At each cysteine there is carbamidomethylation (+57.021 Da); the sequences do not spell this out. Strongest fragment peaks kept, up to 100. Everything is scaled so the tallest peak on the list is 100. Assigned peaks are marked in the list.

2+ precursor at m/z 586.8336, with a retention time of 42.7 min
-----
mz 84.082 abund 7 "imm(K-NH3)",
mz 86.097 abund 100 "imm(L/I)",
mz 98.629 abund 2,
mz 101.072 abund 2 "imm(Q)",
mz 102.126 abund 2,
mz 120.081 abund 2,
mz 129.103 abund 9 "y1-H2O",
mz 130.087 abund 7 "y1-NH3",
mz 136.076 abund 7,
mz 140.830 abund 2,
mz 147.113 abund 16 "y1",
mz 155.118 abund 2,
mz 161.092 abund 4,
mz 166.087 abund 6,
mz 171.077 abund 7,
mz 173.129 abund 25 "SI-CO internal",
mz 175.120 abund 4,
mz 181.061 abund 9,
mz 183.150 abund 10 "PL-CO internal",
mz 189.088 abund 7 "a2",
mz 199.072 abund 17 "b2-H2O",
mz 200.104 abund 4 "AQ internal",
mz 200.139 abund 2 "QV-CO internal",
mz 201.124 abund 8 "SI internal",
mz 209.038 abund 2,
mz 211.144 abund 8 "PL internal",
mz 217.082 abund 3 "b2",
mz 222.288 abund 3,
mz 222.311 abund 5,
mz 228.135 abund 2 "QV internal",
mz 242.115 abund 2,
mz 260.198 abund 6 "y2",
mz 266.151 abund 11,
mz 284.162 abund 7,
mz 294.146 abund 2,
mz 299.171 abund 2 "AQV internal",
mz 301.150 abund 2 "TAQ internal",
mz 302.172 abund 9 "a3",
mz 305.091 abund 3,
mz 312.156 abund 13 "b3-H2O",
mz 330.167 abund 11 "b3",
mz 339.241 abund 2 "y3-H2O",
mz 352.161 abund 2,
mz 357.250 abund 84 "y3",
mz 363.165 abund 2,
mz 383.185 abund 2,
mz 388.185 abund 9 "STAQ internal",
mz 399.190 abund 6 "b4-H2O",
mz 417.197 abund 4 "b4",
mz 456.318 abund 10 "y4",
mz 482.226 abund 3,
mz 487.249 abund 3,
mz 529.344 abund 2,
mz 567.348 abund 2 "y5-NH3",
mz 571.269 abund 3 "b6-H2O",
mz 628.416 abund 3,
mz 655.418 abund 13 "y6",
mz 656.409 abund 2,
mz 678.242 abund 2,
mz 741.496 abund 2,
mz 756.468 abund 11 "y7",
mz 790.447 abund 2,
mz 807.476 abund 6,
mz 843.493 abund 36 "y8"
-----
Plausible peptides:
#1 (+42.01)-SSISTAQVPLK, probability 99%
Modifications: acetylation on the N-terminus | Calculated monoisotopic mass: 1171.6449 Da | Precursor error: +6.6 ppm | Explained intensity: 80% | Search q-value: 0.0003 | Protein: Band 7 domain-containing protein (SMACR_08263, A0A8S8ZQP6) | Protein positions: 2-12 | Protein's organism: Sordaria macrospora | Residues the ladder does not order: S1-S2, A6-Q7

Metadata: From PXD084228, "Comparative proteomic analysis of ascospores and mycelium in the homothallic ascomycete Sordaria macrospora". organism=Sordaria macrospora. Conditions of this sample: genotype: wild type; medium: SWG medium. The digest was prepared with trypsin. The spectra come from Q Exactive HF, and fragmentation was by HCD.